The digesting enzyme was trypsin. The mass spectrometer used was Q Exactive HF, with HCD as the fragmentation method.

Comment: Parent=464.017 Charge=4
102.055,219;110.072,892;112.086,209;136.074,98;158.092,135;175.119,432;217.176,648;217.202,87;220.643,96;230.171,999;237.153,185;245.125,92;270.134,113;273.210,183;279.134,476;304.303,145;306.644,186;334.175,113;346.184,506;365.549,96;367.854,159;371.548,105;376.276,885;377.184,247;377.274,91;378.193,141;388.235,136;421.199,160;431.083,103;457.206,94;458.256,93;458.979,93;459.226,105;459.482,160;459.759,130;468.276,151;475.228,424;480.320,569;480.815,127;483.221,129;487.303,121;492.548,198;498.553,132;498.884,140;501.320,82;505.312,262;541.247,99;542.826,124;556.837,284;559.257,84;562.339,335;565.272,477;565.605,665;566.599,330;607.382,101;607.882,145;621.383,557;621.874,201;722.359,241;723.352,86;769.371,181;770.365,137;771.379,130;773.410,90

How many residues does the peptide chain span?
A total of 14 residues.

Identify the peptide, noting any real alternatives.
- (tmt)-ASITK(tmt)PGQHEGGGR [99%]

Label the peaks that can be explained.
102.055 -> imm(E), 110.072 -> imm(H), 112.086 -> imm(R-17), 158.092 -> y1-17, 175.119 -> y1, 230.171 -> whole tag, 273.210 -> a1, 306.644 -> y6^2, 346.184 -> y4, 388.235 -> b2, 459.759 -> prec-17^4, 475.228 -> y5, 480.320 -> b5^2, 501.320 -> b3, 621.383 -> b8^2

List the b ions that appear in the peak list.
b2, b3, b5 and b8.

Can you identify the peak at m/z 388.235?
The signal at m/z 388.235 is annotated b2: the first 2 residues (AS), charge 1+.